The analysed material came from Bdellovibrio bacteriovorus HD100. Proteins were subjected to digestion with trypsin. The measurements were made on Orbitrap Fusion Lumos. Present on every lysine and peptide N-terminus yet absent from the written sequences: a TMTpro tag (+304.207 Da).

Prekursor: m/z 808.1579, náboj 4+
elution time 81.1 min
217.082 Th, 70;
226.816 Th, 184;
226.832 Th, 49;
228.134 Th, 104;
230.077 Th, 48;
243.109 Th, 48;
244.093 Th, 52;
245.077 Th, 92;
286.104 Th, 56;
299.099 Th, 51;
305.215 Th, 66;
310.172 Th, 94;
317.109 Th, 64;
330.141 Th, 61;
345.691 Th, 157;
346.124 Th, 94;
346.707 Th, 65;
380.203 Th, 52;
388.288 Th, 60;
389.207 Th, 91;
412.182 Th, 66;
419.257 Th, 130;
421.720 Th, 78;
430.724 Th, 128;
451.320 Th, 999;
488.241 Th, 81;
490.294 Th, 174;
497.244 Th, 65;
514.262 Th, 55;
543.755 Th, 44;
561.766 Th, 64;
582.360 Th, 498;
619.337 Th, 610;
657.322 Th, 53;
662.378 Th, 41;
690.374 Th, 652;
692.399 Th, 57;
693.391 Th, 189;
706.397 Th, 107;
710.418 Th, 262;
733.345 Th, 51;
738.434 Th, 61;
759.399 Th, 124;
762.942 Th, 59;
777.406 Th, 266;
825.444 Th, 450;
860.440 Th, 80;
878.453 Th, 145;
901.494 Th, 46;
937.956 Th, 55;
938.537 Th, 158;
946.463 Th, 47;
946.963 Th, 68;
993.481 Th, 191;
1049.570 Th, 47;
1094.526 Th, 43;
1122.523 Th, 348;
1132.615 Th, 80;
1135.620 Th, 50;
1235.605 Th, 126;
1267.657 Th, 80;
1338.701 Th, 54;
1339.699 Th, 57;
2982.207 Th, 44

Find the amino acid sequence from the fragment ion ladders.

The neutral mass calculated from the precursor m/z 808.1579 and charge 4+ is 3228.602 Da.

y series, read from the C-terminus, beginning at water plus a proton (19.018):
y1 451.320: +432.302 = K(+304.21)
y2 582.360: +131.040 = M
y3 710.418: +128.058 = Q
y4 825.444: +115.026 = D
y5 938.537: +113.093 = L/I
y? 1267.657: +329.120 = unidentified residues
y? 1338.701: +71.044 = A
From the final y ion to the whole peptide (MH+): 1890.91 = unidentified residues

From the N-terminus, the b series, with one proton (1.007) as its origin:
b1 419.257: +418.250 = N with the terminal +304.21
b2 490.294: +71.037 = A
b3 619.337: +129.043 = E
b4 690.374: +71.037 = A
b5 777.406: +87.032 = S
b6 878.453: +101.047 = T
b7 993.481: +115.028 = D
b8 1122.523: +129.042 = E
b9 1235.605: +113.082 = L/I

b 1235.605 plus y 1338.701 differs from the neutral mass plus two protons by 656.31 = unidentified residues

Reading, N- to C-terminus: NAEASTDEL[656.31]A[329.120]LDQMK (unresolved stretches are given as masses). L = Leu or Ile.

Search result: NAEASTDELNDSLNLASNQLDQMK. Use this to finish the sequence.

656.31 = NDSLNL (calculated 656.313)
329.120 = SNQ (calculated 329.134)
Calculated mass 3228.607 Da; observed 3228.602 Da.

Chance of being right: 0.99
Marked peaks:
217.082,int(TD)
228.134,int(LN)
230.077,int(ND)
243.109,int(NQ)
244.093,int(DQ)
245.077,int(DE)
299.099,int(NDS-H2O)
305.215,tag ion
317.109,int(NDS)
330.141,int(SNQ)
346.124,int(TDE)
419.257,b1+
451.320,y1+
490.294,b2+
582.360,y2+
619.337,b3+
662.378,a4+
690.374,b4+
693.391,y3-NH3+
710.418,y3+
759.399,b5-H2O+
777.406,b5+
825.444,y4+
860.440,b6-H2O+
878.453,b6+
938.537,y5+
993.481,b7+
1049.570,y6-NH3+
1094.526,a8+
1122.523,b8+
1235.605,b9+
1267.657,y8+
1338.701,y9+
1339.699,y9+ isotope